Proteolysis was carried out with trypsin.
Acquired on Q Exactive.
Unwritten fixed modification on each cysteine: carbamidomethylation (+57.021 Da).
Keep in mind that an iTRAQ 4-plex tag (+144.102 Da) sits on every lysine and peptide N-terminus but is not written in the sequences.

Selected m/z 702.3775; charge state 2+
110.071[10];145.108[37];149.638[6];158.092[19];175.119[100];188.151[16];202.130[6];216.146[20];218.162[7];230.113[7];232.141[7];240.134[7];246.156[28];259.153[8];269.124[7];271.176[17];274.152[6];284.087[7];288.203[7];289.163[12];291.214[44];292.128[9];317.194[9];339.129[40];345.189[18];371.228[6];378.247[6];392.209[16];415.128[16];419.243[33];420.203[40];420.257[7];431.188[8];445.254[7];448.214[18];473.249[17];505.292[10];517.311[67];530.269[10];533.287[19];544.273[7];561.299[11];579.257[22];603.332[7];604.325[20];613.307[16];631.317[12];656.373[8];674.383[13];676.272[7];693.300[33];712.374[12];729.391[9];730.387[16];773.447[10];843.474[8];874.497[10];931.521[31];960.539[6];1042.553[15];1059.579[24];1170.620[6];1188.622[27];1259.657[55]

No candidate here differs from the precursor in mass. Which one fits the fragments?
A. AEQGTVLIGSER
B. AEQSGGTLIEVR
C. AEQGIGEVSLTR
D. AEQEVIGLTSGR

The answer is A. b and y ions that find a matching peak: 16 for A, 7 for B, 9 for C and 8 for D.

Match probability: 0.90
Annotated peaks:
| m/z | ion |
|---|---|
| 175.119 | y1 |
| 448.214 | y4 |
| 561.299 | y5 |
| 674.383 | y6 |
| 773.447 | y7 |
| 874.497 | y8 |
| 931.521 | y9 |
| 1059.579 | y10 |
| 1188.622 | y11 |
| 216.146 | b1 |
| 345.189 | b2 |
| 473.249 | b3 |
| 530.269 | b4 |
| 631.317 | b5 |
| 730.387 | b6 |
| 843.474 | b7 |
| 158.092 | y1-NH3 |
| 431.188 | y4-NH3 |
| 544.273 | y5-NH3 |
| 656.373 | y6-H2O |
| 1042.553 | y10-NH3 |
| 1170.620 | y11-H2O |
| 613.307 | b5-H2O |
| 712.374 | b6-H2O |
| 188.151 | a1 |
| 317.194 | a2 |
| 445.254 | a3 |
| 371.228 | int GTVL |
| 145.108 | cleaved tag |